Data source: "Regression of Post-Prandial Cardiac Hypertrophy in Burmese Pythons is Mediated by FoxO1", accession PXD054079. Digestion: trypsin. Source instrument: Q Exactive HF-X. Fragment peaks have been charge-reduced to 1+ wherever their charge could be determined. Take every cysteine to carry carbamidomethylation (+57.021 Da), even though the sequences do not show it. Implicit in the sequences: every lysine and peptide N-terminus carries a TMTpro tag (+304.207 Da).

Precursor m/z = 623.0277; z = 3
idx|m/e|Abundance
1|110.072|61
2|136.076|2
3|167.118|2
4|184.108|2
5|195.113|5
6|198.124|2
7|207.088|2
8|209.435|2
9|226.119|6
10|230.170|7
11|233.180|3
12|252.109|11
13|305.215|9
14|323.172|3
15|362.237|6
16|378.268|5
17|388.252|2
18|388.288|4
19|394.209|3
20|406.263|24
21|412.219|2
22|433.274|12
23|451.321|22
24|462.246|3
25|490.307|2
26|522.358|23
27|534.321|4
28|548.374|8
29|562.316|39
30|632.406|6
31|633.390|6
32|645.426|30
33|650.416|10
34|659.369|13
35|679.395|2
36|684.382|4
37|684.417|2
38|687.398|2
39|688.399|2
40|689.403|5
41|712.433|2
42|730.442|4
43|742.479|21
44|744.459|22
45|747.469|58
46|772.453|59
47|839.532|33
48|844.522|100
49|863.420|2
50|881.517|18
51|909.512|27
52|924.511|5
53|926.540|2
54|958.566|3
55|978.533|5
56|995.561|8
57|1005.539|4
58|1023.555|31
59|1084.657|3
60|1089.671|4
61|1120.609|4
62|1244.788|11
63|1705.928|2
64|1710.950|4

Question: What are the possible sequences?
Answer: QEPLHNPPQAK
Probability: 99%

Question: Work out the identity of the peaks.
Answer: 110.072 immonium H | 167.118 int(PP-CO) | 195.113 int(PP) | 198.124 int(PQ-CO) | 226.119 int(PQ) | 252.109 int(HN) | 305.215 tag ion | 323.172 int(PPQ) | 394.209 int(PPQA) | 433.274 b1 | 451.321 y1 | 462.246 int(PLHN) | 522.358 y2 | 534.321 a2 | 562.316 b2 | 632.406 y3-H2O | 633.390 y3-NH3 | 650.416 y3 | 659.369 b3 | 730.442 y4-NH3 | 744.459 a4 | 747.469 y4 | 772.453 b4 | 844.522 y5 | 881.517 a5 | 909.512 b5 | 958.566 y6 | 995.561 a6 | 1005.539 b6-H2O | 1023.555 b6 | 1120.609 b7

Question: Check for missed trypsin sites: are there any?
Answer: None were missed.